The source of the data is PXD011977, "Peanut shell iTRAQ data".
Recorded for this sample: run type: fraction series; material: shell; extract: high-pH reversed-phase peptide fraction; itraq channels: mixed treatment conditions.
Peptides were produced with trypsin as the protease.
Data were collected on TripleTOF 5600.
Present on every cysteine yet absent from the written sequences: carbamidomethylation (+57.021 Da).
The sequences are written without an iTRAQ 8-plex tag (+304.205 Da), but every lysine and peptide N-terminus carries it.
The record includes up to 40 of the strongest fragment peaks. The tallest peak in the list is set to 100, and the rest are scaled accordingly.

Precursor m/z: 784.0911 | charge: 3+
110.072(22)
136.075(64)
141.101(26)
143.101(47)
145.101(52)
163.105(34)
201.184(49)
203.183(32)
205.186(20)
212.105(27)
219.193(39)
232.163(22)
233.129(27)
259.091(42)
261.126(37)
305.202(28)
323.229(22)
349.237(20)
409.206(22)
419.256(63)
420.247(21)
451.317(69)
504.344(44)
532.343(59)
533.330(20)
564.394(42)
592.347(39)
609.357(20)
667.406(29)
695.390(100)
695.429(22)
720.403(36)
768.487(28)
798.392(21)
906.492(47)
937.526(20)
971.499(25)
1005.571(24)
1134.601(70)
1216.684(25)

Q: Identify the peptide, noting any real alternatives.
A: NLYPNVEPYSTGFLK
ID confidence: 0.99

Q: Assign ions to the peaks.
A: imm. Y (136.075), b1 (419.256), y1 (451.317), a2 (504.344), b2 (532.343), y2 (564.394), a3 (667.406), b3 (695.390), y4 (768.487), b5 (906.492), b6 (1005.571), b7 (1134.601), y8 (1216.684)

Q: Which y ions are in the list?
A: y1, y2, y4 and y8.

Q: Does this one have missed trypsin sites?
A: No site was missed.

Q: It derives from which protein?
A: Proline iminopeptidase (Ahy_B10g100816, A0A444WXU4), residues 88 to 102.

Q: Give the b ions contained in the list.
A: b1, b2, b3, b5, b6 and b7.